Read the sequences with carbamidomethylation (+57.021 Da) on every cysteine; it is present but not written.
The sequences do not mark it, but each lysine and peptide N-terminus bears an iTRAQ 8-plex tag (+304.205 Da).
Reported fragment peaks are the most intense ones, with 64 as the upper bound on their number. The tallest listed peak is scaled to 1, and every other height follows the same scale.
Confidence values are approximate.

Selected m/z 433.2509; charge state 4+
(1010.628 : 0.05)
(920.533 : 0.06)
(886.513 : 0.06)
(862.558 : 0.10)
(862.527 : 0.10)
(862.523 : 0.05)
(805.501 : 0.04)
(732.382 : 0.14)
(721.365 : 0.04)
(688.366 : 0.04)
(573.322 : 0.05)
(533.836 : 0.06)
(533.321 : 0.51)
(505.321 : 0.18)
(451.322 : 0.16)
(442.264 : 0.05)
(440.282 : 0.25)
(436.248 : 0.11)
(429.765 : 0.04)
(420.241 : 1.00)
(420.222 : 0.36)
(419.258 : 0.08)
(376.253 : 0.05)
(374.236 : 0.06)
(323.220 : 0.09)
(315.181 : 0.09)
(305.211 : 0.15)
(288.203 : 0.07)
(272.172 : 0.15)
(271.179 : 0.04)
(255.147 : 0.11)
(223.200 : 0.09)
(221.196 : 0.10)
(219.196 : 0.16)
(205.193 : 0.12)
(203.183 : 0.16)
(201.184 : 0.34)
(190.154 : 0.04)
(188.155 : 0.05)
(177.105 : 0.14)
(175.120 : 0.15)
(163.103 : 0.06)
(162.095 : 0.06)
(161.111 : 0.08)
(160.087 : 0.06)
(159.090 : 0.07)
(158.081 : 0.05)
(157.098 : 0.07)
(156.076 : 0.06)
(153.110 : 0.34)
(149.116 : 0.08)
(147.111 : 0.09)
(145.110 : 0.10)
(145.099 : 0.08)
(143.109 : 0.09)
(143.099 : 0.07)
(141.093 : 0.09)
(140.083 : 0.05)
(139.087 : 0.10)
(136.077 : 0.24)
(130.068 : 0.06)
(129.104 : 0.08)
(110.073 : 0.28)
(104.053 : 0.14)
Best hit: DLMGFGTKPR (firm)
Modified residues: only the fixed ones
Calculated mass: 1728.9806 Da
Error: -3.5 ppm
Backbone bonds with an ion: 5 of 9
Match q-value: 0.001
Protein match: Serine/threonine-protein kinase mTOR (MTOR, A0ABI8AKT5)
Position in protein: 302-311
Protein's organism: Felis catus
Neutral mass: 1728.974 Da
Labelled peaks:
104.053	Imm-M
175.120	y1
255.147	y2-17
272.172	y2
305.211	cleaved tag
420.241	b1
505.321	a2
533.321	b2
862.527	y5

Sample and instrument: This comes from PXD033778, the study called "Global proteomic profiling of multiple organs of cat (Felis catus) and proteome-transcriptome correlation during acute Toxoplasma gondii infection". Derived from Felis catus. Sample details: time: 7 days post-infection. The protein sample was treated with trypsin for digestion. Instrument | TripleTOF 5600.